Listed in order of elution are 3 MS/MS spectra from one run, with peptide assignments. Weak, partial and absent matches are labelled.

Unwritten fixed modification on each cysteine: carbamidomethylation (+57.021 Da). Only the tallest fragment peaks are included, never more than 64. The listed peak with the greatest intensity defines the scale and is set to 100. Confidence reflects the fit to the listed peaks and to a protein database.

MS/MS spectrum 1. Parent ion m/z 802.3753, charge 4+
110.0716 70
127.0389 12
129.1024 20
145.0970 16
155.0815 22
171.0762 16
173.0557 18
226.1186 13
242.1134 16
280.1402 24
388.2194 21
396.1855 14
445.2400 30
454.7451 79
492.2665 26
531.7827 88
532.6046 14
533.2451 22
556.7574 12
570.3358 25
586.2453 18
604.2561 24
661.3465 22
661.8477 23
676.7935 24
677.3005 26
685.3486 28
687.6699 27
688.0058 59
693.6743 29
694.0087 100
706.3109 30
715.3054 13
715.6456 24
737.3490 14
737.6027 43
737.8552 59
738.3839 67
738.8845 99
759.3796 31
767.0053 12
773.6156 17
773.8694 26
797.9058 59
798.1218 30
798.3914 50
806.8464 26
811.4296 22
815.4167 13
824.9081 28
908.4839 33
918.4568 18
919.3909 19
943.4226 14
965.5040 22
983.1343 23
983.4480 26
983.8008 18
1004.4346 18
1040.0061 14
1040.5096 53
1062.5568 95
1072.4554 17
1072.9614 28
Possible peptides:
#1 DGSPGGKGDRGENGSP(ox)GAPGAP(ox)GHPGPP(ox)GPVGPSGK, probability 0.30
#2 DGSP(ox)GGKGDRGENGSPGAPGAP(ox)GHPGPP(ox)GPVGPSGK, probability 0.05
Peak labels, assuming the first: y12 1062.5568, y12++ 531.7827, y10++ 454.7451, imm. H 110.0716, y18++ 797.9058, y33++++ isotope 737.8552, y33++++ 737.6027, y10 908.4839, y5 445.2400, p-NH3++++ 798.1218, b24++ 1072.9614, y15++ 685.3486, y19-NH3++ 824.9081, y35++++ isotope 773.8694, b15-H2O++ 677.3005, b18++ 806.8464, b24+++ 715.6456, y33+++ 983.1343, y9 811.4296, PGAP(ox)GH internal 533.2451, y11 965.5040, PG internal 155.0815, y4 388.2194, y1-H2O 129.1024, b2 173.0557, y21++ 918.4568, b23++ 1004.4346, y35++++ 773.6156, P(ox)G internal 171.0762, GSP internal 242.1134, P(ox)GAPG internal 396.1855, GAP internal 226.1186, b26+++ 767.0053

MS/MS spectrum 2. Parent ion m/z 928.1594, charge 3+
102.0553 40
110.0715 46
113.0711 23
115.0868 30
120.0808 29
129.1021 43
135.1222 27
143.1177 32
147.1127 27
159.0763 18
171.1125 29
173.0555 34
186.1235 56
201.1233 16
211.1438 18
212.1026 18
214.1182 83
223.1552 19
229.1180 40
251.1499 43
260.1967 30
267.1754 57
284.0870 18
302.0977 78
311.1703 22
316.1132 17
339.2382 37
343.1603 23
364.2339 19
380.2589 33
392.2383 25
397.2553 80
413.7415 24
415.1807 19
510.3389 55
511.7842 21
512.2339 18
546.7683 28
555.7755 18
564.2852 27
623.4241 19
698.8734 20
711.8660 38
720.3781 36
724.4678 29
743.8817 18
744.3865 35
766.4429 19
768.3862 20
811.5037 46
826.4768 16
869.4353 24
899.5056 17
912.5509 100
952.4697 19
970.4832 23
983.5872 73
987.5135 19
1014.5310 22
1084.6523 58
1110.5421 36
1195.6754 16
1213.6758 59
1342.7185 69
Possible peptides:
#1 DGEPLKQTTRVN(deam)VEETATSTILHIK isolated at M+1, probability 0.80
#2 DGEPLKQ(deam)TTRVNVEETATSTILHIK isolated at M+1, probability 0.05
Organism: Mus musculus
Peak labels, assuming the first: y8 912.5509, y3 397.2553, b3 302.0977, y9 983.5872, y12 1342.7185, y11 1213.6758, y4 510.3389, imm. H 110.0715, y7 811.5037, LH internal 251.1499, y1-H2O 129.1021, imm. E 102.0553, VE internal 229.1180, b13-NH3++ 711.8660, PLK internal 339.2382, b13++ 720.3781, b2 173.0555, y2 260.1967, y6 724.4678, y1 147.1127, b8 869.4353, b9 970.4832, b7 768.3862, y5 623.4241, b9-H2O 952.4697, ILH internal 364.2339, LH-CO internal 223.1552, PL internal 211.1438, b3-H2O 284.0870, b5 512.2339, y11-H2O 1195.6754, VE-CO internal 201.1233

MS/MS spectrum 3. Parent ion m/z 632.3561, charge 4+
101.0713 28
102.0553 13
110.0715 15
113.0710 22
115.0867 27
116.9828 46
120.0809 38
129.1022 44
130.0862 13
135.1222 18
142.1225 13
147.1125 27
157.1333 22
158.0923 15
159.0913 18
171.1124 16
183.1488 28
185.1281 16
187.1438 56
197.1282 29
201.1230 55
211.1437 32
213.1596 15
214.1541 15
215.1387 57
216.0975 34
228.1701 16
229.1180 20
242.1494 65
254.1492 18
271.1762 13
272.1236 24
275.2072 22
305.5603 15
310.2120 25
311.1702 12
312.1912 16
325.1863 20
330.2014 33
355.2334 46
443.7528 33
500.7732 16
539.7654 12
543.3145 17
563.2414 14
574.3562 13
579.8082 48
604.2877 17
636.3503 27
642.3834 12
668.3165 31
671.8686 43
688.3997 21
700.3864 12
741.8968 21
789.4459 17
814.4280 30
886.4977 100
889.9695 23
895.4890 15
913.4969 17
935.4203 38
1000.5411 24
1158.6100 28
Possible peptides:
#1 ITLSQVGDVLRALGTNPTNAEVKK isolated at M+2, probability 0.90
Modifications: none
Intensity explained: 63%
Organism: Mus musculus
Residues the ladder does not order: I1-T2, L3-Q5, G7-D8, L10-R11, G14-T15, A20-V22
Peak labels: y8 886.4977, ALG internal 242.1494, b2 215.1387, a2 187.1438, LS internal 201.1230, y11++ 579.8082, y1-H2O 129.1022, y13++ 671.8686, SQ internal 216.0975, y8++ 443.7528, b8 814.4280, b2-H2O 197.1282, y11 1158.6100, imm. Q 101.0713, y1 147.1125, y12++ 636.3503, b3-H2O 310.2120, VGD internal 272.1236, y9 1000.5411, y2 275.2072, AL-CO internal 157.1333, y6 688.3997, EV internal 229.1180, y7 789.4459, b9 913.4969, b5 543.3145, LG internal 171.1124, AL internal 185.1281, VK internal 228.1701, y9++ 500.7732, b9-H2O 895.4890, VL internal 213.1596, y1-NH3 130.0862, imm. E 102.0553, y5 574.3562, b6 642.3834

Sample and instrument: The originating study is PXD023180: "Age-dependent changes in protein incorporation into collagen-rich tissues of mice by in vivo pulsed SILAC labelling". The biological source of the sample is Mus musculus. Sample details: treatment: pulsed SILAC heavy lysine diet. The proteins had been digested by trypsin. Fragmentation by HCD.